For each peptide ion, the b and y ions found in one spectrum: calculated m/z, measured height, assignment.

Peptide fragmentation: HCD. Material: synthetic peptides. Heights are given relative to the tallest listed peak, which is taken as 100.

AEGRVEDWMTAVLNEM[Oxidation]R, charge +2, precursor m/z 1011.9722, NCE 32
175.119|10.9 "y1"
201.087|1.7 "b2"
322.154|11.7 "y2"
414.210|10.0 "b4"
565.240|1.5 "y4"
642.321|11.2 "b6"
678.324|3.9 "y5"
757.348|100.0 "b7"
851.399|1.8 "b15^2"
911.932|40.6 "y15^2"
943.427|3.3 "b8"
949.477|4.3 "y8"
1074.467|4.4 "b9"
1080.518|4.1 "y9"
1175.515|1.6 "b10"
1246.552|3.8 "b11"
1266.597|24.3 "y10"
1345.620|6.2 "b12"
1381.624|3.2 "y11"
1458.705|3.3 "b13"
1701.790|4.6 "b15"

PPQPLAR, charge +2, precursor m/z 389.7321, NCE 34
175.119|13.0 "y1"
195.113|4.1 "b2"
228.650|2.8 "y4^2"
246.156|4.5 "y2"
292.679|0.4 "y5^2"
323.171|4.6 "b3"
341.206|24.4 "y6^2"
359.240|3.7 "y3"
420.224|0.8 "b4"
456.293|100.0 "y4"
533.308|1.2 "b5"
584.352|16.1 "y5"
604.345|1.2 "b6"
681.404|56.9 "y6"

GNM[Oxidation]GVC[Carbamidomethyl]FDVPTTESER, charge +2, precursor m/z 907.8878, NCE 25
172.072|1.4 "b2"
175.119|3.0 "y1"
304.162|0.6 "y2"
319.107|6.3 "b3"
376.129|5.8 "b4"
391.194|8.8 "y3"
475.197|15.2 "b5"
520.236|4.4 "y4"
621.284|3.8 "y5"
635.228|4.4 "b6"
670.793|1.3 "y11^2"
722.332|2.9 "y6"
748.838|0.3 "y13^2"
782.296|3.1 "b7"
819.384|100.0 "y7"
822.356|8.4 "y14^2"
897.323|5.0 "b8"
918.453|19.3 "y8"
996.391|13.6 "b9"
1033.480|19.6 "y9"
1180.548|20.1 "y10"
1194.492|0.3 "b11"
1295.539|0.4 "b12"
1340.579|56.1 "y11"
1424.582|1.3 "b13"
1439.647|4.1 "y12"
1496.669|11.7 "y13"
1511.614|0.3 "b14"

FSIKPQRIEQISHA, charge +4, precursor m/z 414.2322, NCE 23
227.114|2.1 "y2"
235.108|3.1 "b2"
287.173|0.1 "b5^2"
314.146|2.1 "y3"
393.547|2.0 "y10^3"
409.900|0.3 "b10^3"
427.230|0.8 "y4"
436.246|11.4 "y11^3"
473.940|10.3 "y12^3"
476.605|0.4 "b12^3"
477.262|0.6 "y8^2"
485.795|0.1 "b8^2"
502.951|100.0 "y13^3"
522.291|0.6 "b13^3"
541.291|0.5 "y9^2"
550.317|0.3 "b9^2"
555.289|0.6 "y5"
589.817|48.7 "y10^2"
614.346|1.3 "b10^2"
653.865|10.6 "y11^2"
670.888|0.3 "b11^2"
684.331|0.2 "y6"
710.407|0.1 "y12^2"
714.404|0.4 "b12^2"
797.415|0.2 "y7"
953.516|0.6 "y8"

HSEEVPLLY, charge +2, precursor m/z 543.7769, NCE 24
182.081|34.0 "y1"
225.098|0.5 "b2"
291.630|0.3 "b5^2"
295.165|30.8 "y2"
340.156|28.1 "b6^2"
354.141|0.5 "b3"
396.698|12.3 "b7^2"
408.249|0.6 "y3"
453.240|10.9 "b8^2"
483.183|2.4 "b4"
505.302|13.0 "y4"
582.252|32.0 "b5"
679.305|1.8 "b6"
792.389|100.0 "b7"
905.473|35.5 "b8"

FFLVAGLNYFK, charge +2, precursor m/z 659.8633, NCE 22
147.113|4.4 "y1"
294.181|4.1 "y2"
295.144|71.8 "b2"
408.228|55.4 "b3"
457.245|3.0 "y3"
507.297|23.4 "b4"
512.795|11.4 "y9^2"
571.287|7.0 "y4"
578.334|15.7 "b5"
586.329|2.9 "y10^2"
635.355|2.5 "b6"
684.372|5.5 "y5"
741.393|54.9 "y6"
748.439|3.1 "b7"
812.430|100.0 "y7"
862.482|0.6 "b8"
911.499|63.6 "y8"
1024.583|75.2 "y9"
1171.651|4.4 "y10"
1172.614|3.4 "b10"

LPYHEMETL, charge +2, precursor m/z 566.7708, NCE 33
132.102|97.7 "y1"
211.144|9.4 "b2"
233.150|90.9 "y2"
450.700|18.9 "b7^2"
501.223|13.6 "b8^2"
511.266|22.1 "b4"
640.309|46.1 "b5"
759.334|13.6 "y6"
771.349|37.0 "b6"
900.392|100.0 "b7"
1001.440|31.9 "b8"
1019.450|20.9 "y8"

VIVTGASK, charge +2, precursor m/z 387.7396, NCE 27
147.113|3.6 "y1"
213.160|28.2 "b2"
234.145|9.5 "y2"
281.663|1.3 "y6^2"
305.182|2.5 "y3"
312.228|0.6 "b3"
338.205|0.6 "y7^2"
362.203|11.2 "y4"
463.251|23.6 "y5"
562.320|100.0 "y6"
675.404|16.8 "y7"

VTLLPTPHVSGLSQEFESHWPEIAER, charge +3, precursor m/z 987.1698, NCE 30
175.119|22.0 "y1"
201.123|20.6 "b2"
304.162|3.9 "y2"
314.207|26.7 "b3"
375.199|13.8 "y3"
427.292|6.5 "b4"
488.283|12.3 "y4"
714.378|100.0 "y6"
829.384|4.6 "y13^2"
900.457|53.1 "y7"
957.953|6.5 "y16^2"
1001.469|33.1 "y17^2"
1037.516|15.8 "y8"
1051.003|17.5 "y18^2"
1119.532|11.7 "y19^2"
1124.548|17.6 "y9"
1168.059|60.7 "y20^2"
1267.109|77.1 "y22^2"
1323.651|5.2 "y23^2"
1400.659|5.5 "y11"
1529.702|6.2 "y12"

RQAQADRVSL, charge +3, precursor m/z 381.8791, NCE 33
132.102|29.9 "y1"
178.606|3.6 "b3^2"
219.134|16.9 "y2"
285.167|98.7 "b2"
356.204|81.5 "b3"
413.718|38.5 "b7^2"
474.303|33.9 "y4"
484.263|52.5 "b4"
506.768|8.3 "b9^2"
555.300|5.4 "b5"
589.330|61.3 "y5"
660.367|100.0 "y6"
670.327|15.2 "b6"
788.426|5.0 "y7"

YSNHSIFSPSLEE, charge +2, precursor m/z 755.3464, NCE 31
148.060|51.7 "y1"
251.103|4.0 "b2"
277.103|42.4 "y2"
365.146|2.6 "b3"
390.187|18.7 "y3"
468.714|6.7 "b8^2"
477.219|7.5 "y4"
502.204|28.0 "b4"
517.241|22.4 "b9^2"
560.757|25.1 "b10^2"
574.272|87.7 "y5"
589.237|78.6 "b5"
617.299|6.6 "b11^2"
661.304|25.1 "y6"
681.820|3.5 "b12^2"
702.321|75.6 "b6"
808.372|2.7 "y7"
849.389|86.2 "b7"
936.421|100.0 "b8"
1033.474|7.0 "b9"
1120.506|56.8 "b10"
1233.590|23.5 "b11"
1362.632|7.0 "b12"